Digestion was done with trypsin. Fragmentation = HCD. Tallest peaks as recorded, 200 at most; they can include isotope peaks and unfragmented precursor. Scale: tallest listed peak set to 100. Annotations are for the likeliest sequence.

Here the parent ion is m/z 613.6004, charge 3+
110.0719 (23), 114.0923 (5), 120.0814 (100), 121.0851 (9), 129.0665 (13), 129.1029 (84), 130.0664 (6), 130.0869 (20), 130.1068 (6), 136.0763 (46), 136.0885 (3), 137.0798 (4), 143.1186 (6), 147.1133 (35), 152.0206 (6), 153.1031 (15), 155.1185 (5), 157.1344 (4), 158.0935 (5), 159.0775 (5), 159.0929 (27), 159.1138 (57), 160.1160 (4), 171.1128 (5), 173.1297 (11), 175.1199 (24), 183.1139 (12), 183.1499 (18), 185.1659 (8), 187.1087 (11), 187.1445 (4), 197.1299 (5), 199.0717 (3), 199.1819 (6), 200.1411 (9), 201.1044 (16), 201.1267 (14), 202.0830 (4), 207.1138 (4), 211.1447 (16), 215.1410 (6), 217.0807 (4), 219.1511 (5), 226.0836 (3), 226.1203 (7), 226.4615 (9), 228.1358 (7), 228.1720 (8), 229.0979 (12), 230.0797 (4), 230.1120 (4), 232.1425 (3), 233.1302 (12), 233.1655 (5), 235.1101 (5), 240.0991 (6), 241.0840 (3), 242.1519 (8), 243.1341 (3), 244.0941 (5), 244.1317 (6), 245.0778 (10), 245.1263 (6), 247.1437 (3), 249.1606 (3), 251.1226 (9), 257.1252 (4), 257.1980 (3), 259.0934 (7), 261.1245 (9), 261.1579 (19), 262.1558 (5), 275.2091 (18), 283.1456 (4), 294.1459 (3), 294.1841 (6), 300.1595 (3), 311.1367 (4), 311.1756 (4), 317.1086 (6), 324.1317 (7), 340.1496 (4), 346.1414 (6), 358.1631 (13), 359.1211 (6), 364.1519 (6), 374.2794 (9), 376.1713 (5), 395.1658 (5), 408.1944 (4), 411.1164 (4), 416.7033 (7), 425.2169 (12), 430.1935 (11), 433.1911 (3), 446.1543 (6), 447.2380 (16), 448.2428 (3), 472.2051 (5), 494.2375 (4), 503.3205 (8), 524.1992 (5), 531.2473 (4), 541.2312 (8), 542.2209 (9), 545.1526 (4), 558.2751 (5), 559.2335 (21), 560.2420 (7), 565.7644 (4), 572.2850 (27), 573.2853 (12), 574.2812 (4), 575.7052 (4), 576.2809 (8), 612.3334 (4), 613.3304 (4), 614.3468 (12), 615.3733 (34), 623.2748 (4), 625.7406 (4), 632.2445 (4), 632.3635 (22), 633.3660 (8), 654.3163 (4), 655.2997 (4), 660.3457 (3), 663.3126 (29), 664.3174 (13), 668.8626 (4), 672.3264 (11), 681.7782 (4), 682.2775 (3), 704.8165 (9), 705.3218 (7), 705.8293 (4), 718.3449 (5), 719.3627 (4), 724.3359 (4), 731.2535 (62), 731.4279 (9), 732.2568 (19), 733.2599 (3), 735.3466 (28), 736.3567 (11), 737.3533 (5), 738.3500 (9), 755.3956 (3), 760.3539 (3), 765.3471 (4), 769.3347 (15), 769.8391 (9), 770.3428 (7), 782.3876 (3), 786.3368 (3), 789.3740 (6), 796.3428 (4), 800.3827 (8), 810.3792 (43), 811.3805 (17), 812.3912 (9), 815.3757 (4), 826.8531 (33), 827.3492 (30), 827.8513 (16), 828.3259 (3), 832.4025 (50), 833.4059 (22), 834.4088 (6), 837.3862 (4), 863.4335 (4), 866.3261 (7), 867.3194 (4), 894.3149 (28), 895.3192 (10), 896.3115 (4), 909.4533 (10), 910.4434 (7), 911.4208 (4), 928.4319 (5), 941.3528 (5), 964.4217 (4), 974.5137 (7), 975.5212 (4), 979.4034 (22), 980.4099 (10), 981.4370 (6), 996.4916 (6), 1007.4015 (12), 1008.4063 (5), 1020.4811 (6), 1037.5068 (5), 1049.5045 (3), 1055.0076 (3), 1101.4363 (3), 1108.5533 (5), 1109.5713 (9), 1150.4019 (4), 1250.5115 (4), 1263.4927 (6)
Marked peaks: [(120.0814, "Imm-F"), (731.2535, "b6"), (159.1138, "a2"), (832.4025, "y6"), (136.0763, "Imm-Y"), (826.8531, "y12++"), (827.3492, "y12++ isotope"), (735.3466, "y5"), (894.3149, "b7"), (572.2850, "y4"), (175.1199, "y1"), (833.4059, "y6 isotope"), (979.4034, "a8"), (732.2568, "b6 isotope"), (827.8513, "y12++ 2nd isotope"), (769.3347, "y11++"), (425.2169, "y3"), (573.2853, "y4 isotope"), (1007.4015, "b8"), (736.3567, "y5 isotope"), (187.1087, "b2"), (895.3192, "b7 isotope"), (980.4099, "a8 isotope"), (769.8391, "y11++ isotope"), (704.8165, "y10++"), (121.0851, "Imm-F isotope"), (770.3428, "y11++ 2nd isotope"), (416.7033, "y6++"), (866.3261, "a7"), (705.3218, "y10++ isotope"), (245.1263, "y2-NH3"), (834.4088, "y6 2nd isotope"), (262.1558, "y2"), (1008.4063, "b8 isotope"), (737.3533, "y5 2nd isotope"), (158.0935, "y1-NH3"), (1108.5533, "y8"), (815.3757, "y6-NH3"), (705.8293, "y10++ 2nd isotope"), (137.0798, "Imm-Y isotope"), (160.1160, "a2 isotope"), (408.1944, "y3-NH3"), (545.1526, "internal DEYD[+21.9819]"), (733.2599, "b6 2nd isotope")]
Suggested sequence: SVDEYDYLPYFYSR, carrying a sodium ion in place of a proton (+21.982 Da) at an undetermined site
Est. probability: 90%
Precursor neutral mass: 1837.779 Da